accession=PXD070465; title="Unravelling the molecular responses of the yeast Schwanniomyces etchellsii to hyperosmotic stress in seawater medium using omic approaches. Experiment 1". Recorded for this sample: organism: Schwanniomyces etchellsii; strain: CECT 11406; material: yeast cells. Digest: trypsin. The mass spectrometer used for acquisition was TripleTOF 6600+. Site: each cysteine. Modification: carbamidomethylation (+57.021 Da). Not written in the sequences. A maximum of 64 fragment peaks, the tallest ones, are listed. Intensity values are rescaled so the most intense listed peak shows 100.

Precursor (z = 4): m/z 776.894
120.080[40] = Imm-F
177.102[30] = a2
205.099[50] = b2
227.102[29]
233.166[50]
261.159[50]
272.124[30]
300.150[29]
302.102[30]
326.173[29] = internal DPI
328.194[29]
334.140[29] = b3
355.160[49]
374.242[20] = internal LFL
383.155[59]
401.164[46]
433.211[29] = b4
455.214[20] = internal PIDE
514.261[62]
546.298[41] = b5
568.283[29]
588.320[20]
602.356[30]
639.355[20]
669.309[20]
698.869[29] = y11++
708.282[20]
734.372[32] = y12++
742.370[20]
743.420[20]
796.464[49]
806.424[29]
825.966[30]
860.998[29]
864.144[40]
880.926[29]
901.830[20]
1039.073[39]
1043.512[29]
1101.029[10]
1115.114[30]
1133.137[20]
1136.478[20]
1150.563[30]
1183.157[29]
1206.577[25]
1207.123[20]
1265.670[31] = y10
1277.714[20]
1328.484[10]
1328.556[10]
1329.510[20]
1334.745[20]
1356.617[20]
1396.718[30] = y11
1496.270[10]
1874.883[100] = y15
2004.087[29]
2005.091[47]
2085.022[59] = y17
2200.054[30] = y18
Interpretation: GFEVLFLVDPIDEYAMTQLKEFEDKK (prob. 90%)
PTMs: none | Elemental formula: C144H218N30O44S | Share of listed intensity explained: 32% | Backbone bonds with an ion: 10 of 25 | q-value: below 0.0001 | Observed mass: 3103.547 Da | Order taken from the database: G1-F2, F6-V8, P10-I11, D12-Y14, T17-K26